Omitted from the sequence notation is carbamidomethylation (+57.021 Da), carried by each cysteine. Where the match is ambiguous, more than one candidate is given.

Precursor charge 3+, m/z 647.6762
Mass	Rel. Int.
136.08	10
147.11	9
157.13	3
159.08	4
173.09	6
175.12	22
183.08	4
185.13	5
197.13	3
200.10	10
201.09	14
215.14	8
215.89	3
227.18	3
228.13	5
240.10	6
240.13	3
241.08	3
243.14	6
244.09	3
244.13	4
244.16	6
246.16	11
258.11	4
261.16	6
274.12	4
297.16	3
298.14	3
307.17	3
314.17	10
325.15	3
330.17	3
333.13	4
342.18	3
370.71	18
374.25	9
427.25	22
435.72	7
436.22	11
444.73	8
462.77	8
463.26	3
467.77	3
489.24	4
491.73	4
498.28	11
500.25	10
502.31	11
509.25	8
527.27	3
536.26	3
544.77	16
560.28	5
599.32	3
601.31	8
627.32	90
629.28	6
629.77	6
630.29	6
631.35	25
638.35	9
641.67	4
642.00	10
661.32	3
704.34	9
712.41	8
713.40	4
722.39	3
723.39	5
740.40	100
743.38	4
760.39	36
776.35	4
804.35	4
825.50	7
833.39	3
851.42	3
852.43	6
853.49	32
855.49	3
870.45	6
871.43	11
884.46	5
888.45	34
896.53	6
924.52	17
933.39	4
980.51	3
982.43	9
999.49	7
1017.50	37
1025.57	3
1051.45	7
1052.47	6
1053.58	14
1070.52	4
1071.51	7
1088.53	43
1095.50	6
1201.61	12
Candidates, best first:
1. RQAAAEILAEQEEQKAR (secure)
Modifications: none
Elemental formula: C80H137N27O29
Protein match: NAD(P)-binding domain-containing protein (Esi_0120_0054, D7FIH3)
Annotation:
internal-LA-CO	157.13
internal-AE-CO	173.09
y1	175.12
internal-AE-H2O	183.08
internal-LA	185.13
internal-QA	200.10
internal-AE	201.09
internal-IL	227.18
internal-EQ-H2O	240.10
y2	246.16
internal-EQ	258.11
y5-H2O²⁺	307.17
b6²⁺	314.17
internal-QAAA	342.18
b7²⁺	370.71
y3	374.25
y7-H2O²⁺	435.72
y7-NH3²⁺	436.22
y7²⁺	444.73
b9²⁺	462.77
b5	498.28
y8-H2O²⁺	500.25
y4	502.31
y8²⁺	509.25
y9-NH3²⁺	536.26
y9²⁺	544.77
y10²⁺	601.31
b6	627.32
y5	631.35
parent-H2O³⁺	641.67
parent-NH3³⁺	642.00
a7	712.41
b7	740.40
y6	760.39
a8	825.50
b8	853.49
y7-H2O	870.45
y7-NH3	871.43
y7	888.45
a9	896.53
b9	924.52
y8-H2O	999.49
y8	1017.50
b10	1053.58
y9-H2O	1070.52
y9-NH3	1071.51
y9	1088.53
y10	1201.61
Further peaks fit a co-eluting peptide: LESMEPCNSVK (2+), giving y1 147.11, b2 243.14, b3 330.17, y6 704.34, y7 833.39, y9 1051.45

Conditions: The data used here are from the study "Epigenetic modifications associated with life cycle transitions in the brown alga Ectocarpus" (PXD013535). The sample comes from Ectocarpus siliculosus. Experimental condition: strain: Ec32; material: histones from isolated nuclei; extract: acid-extracted histones, SDS-PAGE gel band, protease digest. Protease for the digest: trypsin. Measured on Q Exactive HF-X (HCD).